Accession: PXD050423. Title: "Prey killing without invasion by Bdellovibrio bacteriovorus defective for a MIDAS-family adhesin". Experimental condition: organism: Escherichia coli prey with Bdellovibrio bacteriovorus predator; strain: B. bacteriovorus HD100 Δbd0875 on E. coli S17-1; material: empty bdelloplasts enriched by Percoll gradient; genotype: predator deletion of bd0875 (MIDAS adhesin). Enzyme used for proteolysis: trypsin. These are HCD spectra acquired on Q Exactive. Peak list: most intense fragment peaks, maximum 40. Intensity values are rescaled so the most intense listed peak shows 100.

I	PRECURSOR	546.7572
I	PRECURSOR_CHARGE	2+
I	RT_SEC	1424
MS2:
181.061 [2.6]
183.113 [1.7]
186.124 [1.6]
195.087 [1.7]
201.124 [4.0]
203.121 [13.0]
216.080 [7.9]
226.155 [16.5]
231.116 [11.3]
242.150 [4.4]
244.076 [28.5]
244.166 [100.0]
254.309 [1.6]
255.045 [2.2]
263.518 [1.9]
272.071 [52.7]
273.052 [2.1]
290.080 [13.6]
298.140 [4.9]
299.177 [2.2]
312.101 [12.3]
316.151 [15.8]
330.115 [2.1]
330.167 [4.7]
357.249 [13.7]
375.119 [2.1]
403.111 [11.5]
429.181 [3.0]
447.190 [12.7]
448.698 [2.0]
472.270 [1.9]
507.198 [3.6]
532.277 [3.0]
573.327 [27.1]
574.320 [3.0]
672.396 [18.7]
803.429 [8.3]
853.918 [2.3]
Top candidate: EC(+57.02)MVTDLPK
Posterior probability: 99%
Other possibilities: none
Explained intensity: 79%
Cleavages seen: 6 of 8
Neutral mass: 1091.500 Da
Termini: one end was not made by the enzyme
Order not shown by the fragments: E1-C2, P8-K9
Fragment assignments:
int. VT-H2O: 183.11
int. VT: 201.12
int. MV-CO: 203.12
y2-H2O: 226.16
int. MV: 231.12
y2: 244.17
b2-H2O: 272.07
b2: 290.08
int. VTD-H2O: 298.14
int. VTD: 316.15
int. TDL: 330.17
y3: 357.25
b3-H2O: 403.11
int. MVTD: 447.19
y4: 472.27
y5: 573.33
y6: 672.40
y7: 803.43